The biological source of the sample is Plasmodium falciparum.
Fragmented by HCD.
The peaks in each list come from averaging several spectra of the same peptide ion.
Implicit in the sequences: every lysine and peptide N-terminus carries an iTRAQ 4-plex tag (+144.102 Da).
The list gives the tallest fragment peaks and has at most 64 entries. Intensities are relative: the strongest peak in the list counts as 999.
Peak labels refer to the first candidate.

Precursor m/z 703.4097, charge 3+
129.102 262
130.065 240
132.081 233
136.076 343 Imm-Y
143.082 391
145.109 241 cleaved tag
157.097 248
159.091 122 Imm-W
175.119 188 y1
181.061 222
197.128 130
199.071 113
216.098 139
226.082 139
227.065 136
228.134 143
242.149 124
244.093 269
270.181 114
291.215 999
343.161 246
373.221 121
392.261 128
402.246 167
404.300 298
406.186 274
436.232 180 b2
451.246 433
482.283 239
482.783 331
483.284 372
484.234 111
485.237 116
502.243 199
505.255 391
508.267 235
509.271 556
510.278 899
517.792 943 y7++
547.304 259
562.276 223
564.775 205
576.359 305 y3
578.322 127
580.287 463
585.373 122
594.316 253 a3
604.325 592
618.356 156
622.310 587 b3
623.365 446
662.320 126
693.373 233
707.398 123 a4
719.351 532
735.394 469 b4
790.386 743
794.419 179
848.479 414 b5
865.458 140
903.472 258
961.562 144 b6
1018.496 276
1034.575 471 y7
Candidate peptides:
1) YQWIILLPFVDKER: almost certain
PTMs: only the fixed ones
Elemental formula: C97[13C]6H158N22[15N]2O23
Calculated mass: 2107.2074 Da
Explained intensity: 25%
Cleavages seen: 8 of 13
Order not shown by the fragments: Y1-Q2, P8-D11, K12-E13